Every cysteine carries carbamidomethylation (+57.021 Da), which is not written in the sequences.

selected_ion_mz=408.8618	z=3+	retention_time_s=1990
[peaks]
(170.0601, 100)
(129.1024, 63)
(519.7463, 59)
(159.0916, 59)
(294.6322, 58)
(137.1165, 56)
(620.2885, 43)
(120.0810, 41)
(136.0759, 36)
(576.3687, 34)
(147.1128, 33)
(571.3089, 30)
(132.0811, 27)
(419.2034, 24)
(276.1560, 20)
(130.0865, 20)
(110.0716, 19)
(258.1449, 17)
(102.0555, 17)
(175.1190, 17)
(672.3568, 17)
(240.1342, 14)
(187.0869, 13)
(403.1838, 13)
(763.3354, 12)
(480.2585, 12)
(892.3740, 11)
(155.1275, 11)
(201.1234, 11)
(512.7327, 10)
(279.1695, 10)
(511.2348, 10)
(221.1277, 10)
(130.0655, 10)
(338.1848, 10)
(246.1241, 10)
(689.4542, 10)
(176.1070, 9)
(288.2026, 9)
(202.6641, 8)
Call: WFRN[Deamidated]SQEEK (prob. 80%); or WFRNSQ[Deamidated]EEK (prob. 20%)
Same sequence; the site is what is uncertain.
Protein's organism: Homo sapiens
Labelled peaks (first sequence):
102.0555 immonium E
120.0810 immonium F
129.1024 y1-18
130.0655 y2-17^2+
130.0865 y1-17
147.1128 y1
159.0916 immonium W
258.1449 y2-18
276.1560 y2
294.6322 b4-17^2+
403.1838 parent-17^3+
419.2034 int FRN[Deamidated]
511.2348 y8-17^2+
519.7463 y8^2+
620.2885 y5

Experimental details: The biological material was derived from Homo sapiens. The sample: material: prostate tissue, FFPE radical prostatectomy; extract: whole cell protein extract, FASP digest; method: super-SILAC spike-in, SAX fractionation, Q Exactive. The proteins were cleaved with trypsin. Fragmentation by HCD.